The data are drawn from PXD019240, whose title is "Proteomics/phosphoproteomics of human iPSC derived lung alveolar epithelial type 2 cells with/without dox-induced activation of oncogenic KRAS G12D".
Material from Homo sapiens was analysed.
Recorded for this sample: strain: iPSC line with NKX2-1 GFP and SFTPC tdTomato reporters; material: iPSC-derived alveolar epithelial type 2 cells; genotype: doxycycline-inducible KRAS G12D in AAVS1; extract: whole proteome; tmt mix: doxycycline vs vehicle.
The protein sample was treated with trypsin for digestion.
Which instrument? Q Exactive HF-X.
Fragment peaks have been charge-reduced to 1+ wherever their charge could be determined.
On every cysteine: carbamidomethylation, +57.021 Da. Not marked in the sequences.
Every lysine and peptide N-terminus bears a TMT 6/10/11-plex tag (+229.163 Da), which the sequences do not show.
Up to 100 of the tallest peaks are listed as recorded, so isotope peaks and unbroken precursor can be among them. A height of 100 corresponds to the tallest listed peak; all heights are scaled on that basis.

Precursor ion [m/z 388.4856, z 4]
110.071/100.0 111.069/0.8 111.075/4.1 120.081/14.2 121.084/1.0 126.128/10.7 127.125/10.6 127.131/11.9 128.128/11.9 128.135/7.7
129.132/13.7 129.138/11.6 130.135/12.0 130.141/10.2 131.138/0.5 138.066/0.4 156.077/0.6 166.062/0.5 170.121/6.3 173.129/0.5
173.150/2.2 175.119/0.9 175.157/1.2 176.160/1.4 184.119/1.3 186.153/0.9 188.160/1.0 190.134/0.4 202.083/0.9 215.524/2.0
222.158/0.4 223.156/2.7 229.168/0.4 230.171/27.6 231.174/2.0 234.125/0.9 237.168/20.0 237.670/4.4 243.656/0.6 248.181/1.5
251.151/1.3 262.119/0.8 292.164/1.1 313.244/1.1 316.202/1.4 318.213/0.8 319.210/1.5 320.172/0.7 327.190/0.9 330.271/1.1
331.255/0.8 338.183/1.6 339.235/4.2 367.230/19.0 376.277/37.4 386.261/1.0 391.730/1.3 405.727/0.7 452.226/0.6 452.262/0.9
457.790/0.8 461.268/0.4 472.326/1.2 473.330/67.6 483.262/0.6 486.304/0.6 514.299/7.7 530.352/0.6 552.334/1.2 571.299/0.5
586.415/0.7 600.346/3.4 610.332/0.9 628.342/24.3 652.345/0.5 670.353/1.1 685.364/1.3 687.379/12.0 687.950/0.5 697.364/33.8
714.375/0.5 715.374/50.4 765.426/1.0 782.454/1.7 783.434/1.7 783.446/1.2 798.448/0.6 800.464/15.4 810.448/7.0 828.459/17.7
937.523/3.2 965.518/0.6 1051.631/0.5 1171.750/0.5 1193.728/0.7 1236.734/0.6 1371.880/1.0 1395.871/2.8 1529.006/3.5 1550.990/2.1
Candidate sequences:
1. HFNSLHIPK 99%
Chemical formula: C67[13C]8H117N17[15N]2O16
Mass error: -0.1 ppm
Cleavages seen: 8 of 8
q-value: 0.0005
Source protein: Ribosome biogenesis protein BMS1 homolog (BMS1, Q14692)
Observed mass: 1549.913 Da
Matched peaks: y1 (376.277), y2 (473.330), y2(2+) (237.168), y3 (586.415), b1 (367.230), b1(2+) (184.119), b2 (514.299), b3 (628.342), b4 (715.374), b5 (828.459), b6 (965.518), b6(2+) (483.262), b3-18 (610.332), b4-18 (697.364), b5-18 (810.448), b5-18(2+) (405.727), a1 (339.235), a2 (486.304), a3 (600.346), a4 (687.379), a5 (800.464), a6 (937.523), int. NS (202.083), int. LH-28 (223.156), int. FN-28 (234.125), int. LH (251.151), int. FN (262.119), int. SLH-18 (320.172), int. SLH (338.183), int. NSLH (452.226), imm(H) (110.071), imm(F) (120.081), cleaved tag (230.171), reporter ion (126.128), reporter ion (127.125), reporter ion (127.131), reporter ion (128.128), reporter ion (128.135), reporter ion (129.132), reporter ion (129.138), reporter ion (130.135), reporter ion (130.141), reporter ion (131.138), imm(H) 13C (111.075), imm(F) 13C (121.084), cleaved tag 13C (231.174), y2(2+) 13C (237.670)